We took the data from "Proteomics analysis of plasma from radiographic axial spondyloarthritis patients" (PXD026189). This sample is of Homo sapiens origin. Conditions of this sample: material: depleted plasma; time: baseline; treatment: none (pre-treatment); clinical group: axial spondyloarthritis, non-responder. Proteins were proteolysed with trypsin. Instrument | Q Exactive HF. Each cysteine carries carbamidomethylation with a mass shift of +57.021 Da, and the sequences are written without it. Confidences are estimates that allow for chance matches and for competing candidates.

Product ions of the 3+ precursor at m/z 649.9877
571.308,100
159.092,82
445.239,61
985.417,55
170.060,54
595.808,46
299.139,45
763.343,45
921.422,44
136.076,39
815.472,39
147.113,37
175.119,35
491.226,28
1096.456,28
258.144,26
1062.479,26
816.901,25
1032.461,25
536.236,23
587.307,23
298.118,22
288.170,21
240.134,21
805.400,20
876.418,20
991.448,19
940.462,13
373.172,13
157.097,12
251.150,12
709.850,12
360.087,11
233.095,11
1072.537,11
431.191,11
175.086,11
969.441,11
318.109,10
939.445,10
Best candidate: IW(ox)DVVEKADIGCTPGSGK, probability 75%
Neutral mass: 1946.941 Da
Peaks accounted for: imm W = 159.092 | y5 = 445.239 | y8 = 763.343 | y1 = 147.113 | y11 = 1062.479 | y16++ = 816.901 | a2 = 288.170 | y9 = 876.418 | y10 = 991.448 | b8-NH3 = 940.462 | y8-H2O++ = 373.172 | y14++ = 709.850 | b9 = 1072.537 | b3 = 431.191